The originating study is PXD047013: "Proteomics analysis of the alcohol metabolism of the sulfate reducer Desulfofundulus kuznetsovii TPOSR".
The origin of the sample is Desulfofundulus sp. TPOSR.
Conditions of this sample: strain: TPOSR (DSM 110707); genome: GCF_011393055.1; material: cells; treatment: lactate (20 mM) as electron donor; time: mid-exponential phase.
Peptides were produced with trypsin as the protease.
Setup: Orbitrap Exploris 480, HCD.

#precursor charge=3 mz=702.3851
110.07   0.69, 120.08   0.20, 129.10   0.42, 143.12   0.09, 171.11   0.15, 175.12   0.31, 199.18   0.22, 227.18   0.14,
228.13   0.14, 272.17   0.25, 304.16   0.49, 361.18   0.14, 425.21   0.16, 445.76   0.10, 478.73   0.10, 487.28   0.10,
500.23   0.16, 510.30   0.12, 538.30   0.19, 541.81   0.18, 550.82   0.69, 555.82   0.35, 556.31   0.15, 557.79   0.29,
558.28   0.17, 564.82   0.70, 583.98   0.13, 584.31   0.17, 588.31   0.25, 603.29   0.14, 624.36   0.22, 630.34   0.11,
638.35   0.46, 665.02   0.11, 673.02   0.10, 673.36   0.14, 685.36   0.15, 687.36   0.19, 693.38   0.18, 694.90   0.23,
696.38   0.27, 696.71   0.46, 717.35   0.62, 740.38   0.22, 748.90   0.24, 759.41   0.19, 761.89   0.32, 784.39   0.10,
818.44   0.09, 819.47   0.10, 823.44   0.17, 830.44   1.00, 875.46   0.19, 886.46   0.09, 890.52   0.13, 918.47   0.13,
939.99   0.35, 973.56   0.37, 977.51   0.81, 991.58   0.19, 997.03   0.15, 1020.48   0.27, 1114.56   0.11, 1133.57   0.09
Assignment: unidentified
Measured neutral mass: 2104.133 Da